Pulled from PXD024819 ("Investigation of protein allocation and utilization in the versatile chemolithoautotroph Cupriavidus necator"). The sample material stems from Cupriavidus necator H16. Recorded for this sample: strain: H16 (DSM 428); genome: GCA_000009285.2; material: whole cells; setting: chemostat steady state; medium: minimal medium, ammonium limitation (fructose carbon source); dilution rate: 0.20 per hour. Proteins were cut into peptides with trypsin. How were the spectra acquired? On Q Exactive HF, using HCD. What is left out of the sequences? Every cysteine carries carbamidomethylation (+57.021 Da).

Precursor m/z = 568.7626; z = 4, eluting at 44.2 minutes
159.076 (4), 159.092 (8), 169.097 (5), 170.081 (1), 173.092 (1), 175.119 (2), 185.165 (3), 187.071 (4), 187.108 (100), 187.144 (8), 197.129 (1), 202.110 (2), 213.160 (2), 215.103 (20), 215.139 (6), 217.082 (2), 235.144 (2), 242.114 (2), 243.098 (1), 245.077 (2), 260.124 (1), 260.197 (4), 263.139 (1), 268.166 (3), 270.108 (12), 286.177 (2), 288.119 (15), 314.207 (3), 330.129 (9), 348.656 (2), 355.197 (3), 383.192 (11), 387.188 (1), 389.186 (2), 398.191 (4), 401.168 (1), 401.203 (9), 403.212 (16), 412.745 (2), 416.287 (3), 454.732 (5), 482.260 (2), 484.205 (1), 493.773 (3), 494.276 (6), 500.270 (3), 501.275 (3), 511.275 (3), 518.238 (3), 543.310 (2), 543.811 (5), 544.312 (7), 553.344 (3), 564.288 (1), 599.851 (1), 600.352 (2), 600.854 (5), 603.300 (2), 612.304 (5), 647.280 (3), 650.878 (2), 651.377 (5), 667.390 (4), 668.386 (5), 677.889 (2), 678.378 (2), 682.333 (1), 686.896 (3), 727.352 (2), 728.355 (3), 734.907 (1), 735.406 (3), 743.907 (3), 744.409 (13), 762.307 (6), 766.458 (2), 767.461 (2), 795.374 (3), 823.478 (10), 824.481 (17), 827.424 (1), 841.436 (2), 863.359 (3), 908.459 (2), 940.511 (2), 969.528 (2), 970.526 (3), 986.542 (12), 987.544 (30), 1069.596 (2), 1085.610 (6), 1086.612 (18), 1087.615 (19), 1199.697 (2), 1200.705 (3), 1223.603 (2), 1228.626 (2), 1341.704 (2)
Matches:
1. ADRDHTVLLSDWTDEDPMR: 0.90
Molecular formula: C95H146N28O35S; Theoretical neutral mass: 2271.0226 Da; Precursor error: -0.6 ppm; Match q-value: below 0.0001; From protein: Copper resistance protein A, multi-copper oxidase (copA, Q0JZ57); Residues: 190-208; Neutral mass: 2271.021 Da; Order not shown by the fragments: A1-D2, R3-T6, S10-D11, P17-M18
Matched peaks: 403.21 = y3, 159.09 = imm(W), 762.31 = y6, 612.30 = b11²⁺, 454.73 = b8²⁺, 398.19 = b7²⁺, 187.07 = b2, 159.08 = a2, 647.28 = y5, 863.36 = y7, 511.28 = b9²⁺, 795.37 = b7, 518.24 = y4, 1223.60 = b11, 908.46 = b8, 175.12 = y1, 389.19 = b7-H2O²⁺, 603.30 = b11-H2O²⁺, 348.66 = b6²⁺, 202.11 = y3²⁺
Apparently also in the isolation window: DVDATIVYGVNHGVLK [z=3] - 215.10 = b2, 260.20 = y2, 330.13 = b3, 401.17 = b4, 416.29 = y4, 553.34 = y5, 667.39 = y6, 766.46 = y7, 823.48 = y8, 986.54 = y9, 1085.61 = y10